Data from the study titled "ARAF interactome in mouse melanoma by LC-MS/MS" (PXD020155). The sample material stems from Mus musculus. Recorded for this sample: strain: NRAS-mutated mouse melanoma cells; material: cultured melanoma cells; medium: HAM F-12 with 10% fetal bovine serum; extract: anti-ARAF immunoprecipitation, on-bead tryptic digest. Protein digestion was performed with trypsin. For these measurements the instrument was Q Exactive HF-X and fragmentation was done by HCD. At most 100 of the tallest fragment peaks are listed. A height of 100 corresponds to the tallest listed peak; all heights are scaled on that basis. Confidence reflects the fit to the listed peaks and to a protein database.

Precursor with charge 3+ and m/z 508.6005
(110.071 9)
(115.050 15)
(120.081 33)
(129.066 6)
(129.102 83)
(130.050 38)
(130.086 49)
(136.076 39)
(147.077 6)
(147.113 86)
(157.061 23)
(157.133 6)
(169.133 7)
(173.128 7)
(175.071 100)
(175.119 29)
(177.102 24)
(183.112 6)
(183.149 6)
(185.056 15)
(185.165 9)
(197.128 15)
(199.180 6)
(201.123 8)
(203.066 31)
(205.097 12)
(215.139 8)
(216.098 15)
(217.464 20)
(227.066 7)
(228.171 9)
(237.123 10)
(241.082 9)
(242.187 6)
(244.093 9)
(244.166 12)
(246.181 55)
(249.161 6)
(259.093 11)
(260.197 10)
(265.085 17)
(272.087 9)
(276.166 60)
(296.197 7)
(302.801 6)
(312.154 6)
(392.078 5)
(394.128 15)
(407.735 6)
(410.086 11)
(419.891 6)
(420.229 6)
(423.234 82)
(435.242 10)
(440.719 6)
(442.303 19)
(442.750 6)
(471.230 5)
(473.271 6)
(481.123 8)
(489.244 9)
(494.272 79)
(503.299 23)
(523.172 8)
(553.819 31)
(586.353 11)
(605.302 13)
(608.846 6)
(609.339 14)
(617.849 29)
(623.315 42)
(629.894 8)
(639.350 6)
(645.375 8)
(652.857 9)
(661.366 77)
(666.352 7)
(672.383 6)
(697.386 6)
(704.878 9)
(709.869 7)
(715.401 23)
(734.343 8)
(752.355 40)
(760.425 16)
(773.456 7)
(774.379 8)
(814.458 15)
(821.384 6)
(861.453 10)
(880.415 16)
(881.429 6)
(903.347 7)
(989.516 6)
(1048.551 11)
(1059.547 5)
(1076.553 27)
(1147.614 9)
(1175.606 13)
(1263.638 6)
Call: DSSQTPRFYPVVK
Assignment confidence: 99%
Chemical formula: C69H106N18O21; Matched intensity: 41%; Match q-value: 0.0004; Order taken from the database: P6-Y9
Peak assignments:
Imm-F	120.081
y1-H2O	129.102
y1-NH3	130.086
Imm-Y	136.076
y1	147.113
y3(2+)	173.128
a2	175.071
b2-H2O	185.056
b2	203.066
y2-H2O	228.171
y2	246.181
b3-H2O	272.087
internal PVV	296.197
y4	442.303
y8(2+)	503.299
y9(2+)	553.819
y10-H2O(2+)	608.846
y10-NH3(2+)	609.339
y10(2+)	617.849
y11-NH3(2+)	652.857
y11(2+)	661.366
y12(2+)	704.878